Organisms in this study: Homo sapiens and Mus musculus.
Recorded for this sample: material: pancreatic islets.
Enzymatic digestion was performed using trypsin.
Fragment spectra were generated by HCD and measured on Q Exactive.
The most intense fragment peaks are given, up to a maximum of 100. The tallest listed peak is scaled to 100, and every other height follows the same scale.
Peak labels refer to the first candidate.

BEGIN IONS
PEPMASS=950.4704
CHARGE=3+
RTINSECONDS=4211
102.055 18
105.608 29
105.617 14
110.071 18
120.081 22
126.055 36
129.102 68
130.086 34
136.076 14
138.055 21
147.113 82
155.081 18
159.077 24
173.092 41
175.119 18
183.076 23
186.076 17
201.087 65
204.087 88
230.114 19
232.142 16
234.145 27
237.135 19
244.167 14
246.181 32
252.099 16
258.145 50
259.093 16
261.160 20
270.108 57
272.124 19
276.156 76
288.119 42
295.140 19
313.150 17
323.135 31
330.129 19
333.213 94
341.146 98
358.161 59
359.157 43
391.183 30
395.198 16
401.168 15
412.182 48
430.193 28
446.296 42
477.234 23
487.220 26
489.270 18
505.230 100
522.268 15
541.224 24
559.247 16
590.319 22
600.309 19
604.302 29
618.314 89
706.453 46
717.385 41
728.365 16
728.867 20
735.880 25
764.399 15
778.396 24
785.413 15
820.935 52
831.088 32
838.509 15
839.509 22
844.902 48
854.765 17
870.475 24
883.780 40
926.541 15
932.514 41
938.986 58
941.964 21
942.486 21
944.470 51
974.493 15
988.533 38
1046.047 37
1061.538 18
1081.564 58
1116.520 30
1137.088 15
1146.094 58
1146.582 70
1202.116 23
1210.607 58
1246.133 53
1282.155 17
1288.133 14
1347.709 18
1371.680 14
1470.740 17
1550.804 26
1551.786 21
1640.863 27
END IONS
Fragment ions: y1+ (147.113) | y2+ (276.156) | y3+ (391.183) | y11+ (1116.520) | y13+ (1371.680) | y14+ (1470.740) | y14++ (735.880) | y15++ (785.413) | y16+ (1640.863) | y16++ (820.935) | y17++ (870.475) | y18++ (938.986) | y19++ (988.533) | y20++ (1046.047) | y21++ (1081.564) | y22++ (1146.094) | y23++ (1210.607) | y24++ (1246.133) | y25+++ (854.765) | y26+++ (883.780) | b2+ (201.087) | b3+ (288.119) | b4+ (359.157) | b5+ (430.193) | b19++ (944.470) | y1-H2O+ (129.102) | y1-NH3+ (130.086) | y2-H2O+ (258.145) | y22-H2O++ (1137.088) | b2-H2O+ (183.076) | b3-H2O+ (270.108) | b4-H2O+ (341.146) | b5-H2O+ (412.182) | b6-H2O+ (541.224) | a1+ (102.055) | a2+ (173.092) | internal PG (155.081) | internal AS (159.077) | internal ASA (230.114) | internal VH (237.135) | internal EE (259.093) | internal AAE (272.124) | internal AEE (330.129) | internal AAEE (401.168) | imm H (110.071)
Top candidate: EASAAEEADVHVAVVVRPGNAGLTDDEK 0.99
Mods: none; Formula: C119H193N35O46; Precursor error: +1.9 ppm; Intensity explained: 51%; Residues whose order the peaks leave open: E1-A2, V16-R17, P18-G19, N20-D25